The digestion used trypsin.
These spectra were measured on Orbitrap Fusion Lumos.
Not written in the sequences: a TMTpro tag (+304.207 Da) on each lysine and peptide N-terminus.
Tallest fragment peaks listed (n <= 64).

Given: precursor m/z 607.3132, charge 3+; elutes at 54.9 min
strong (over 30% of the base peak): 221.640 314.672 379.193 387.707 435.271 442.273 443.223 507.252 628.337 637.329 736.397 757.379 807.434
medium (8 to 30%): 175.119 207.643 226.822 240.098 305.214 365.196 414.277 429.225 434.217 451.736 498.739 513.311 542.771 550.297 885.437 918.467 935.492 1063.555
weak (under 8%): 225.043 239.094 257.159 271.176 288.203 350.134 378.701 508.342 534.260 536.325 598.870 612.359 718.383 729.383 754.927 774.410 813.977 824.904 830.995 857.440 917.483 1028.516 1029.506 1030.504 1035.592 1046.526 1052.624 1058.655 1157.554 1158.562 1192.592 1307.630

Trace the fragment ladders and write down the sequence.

With m/z 607.3132 and charge 3+, the precursor has a neutral mass of 1818.918 Da.

y series, read from the C-terminus, starting from water plus a proton (19.018):
y1 175.119: +156.101 = R
y2 288.203: +113.084 = L/I
y3 435.271: +147.068 = F
y4 550.297: +115.026 = D
y5 637.329: +87.032 = S
y6 736.397: +99.068 = V
y7 807.434: +71.037 = A
y8 935.492: +128.058 = Q
y9 1063.555: +128.063 = Q
y10 1192.592: +129.037 = E
y11 1307.630: +115.038 = D
From the end of the y ladder to the whole peptide (MH+): 512.30 = a gap that may be A + H, after taking off the terminal +304.21 (this step gives no order)

Take a proton (1.007) as the start and read the b series from the N-terminus:
b1 442.273: +441.266 = H with the terminal +304.21
b2 513.311: +71.038 = A
b3 628.337: +115.026 = D
b4 757.379: +129.042 = E
b5 885.437: +128.058 = Q

The matching peptide is HADEQQAVSDFIR; 1818.919 Da is its calculated mass. Note that the steps do not separate L from I.

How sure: 0.99
Peak identities: b3^2 at 314.67; y7 at 807.43; y5 at 637.33; y6 at 736.40; b5^2 at 443.22; b1 at 442.27; b4^2 at 379.19; y3 at 435.27; b3 at 628.34; b4 at 757.38; b1^2 at 221.64; b6^2 at 507.25; y8 at 935.49; b2 at 513.31; y1 at 175.12; y8-17 at 918.47; b5 at 885.44; b5-18^2 at 434.22; b6-17^2 at 498.74; a1 at 414.28; y4 at 550.30; intact tag at 305.21; b7^2 at 542.77; y9 at 1063.56; int. SDF at 350.13; a4 at 729.38; y2-17 at 271.18; y9-17 at 1046.53; b7-17^2 at 534.26; b2^2 at 257.16; y8-18 at 917.48; y2 at 288.20; a5 at 857.44; y6-18 at 718.38; y10 at 1192.59; y11 at 1307.63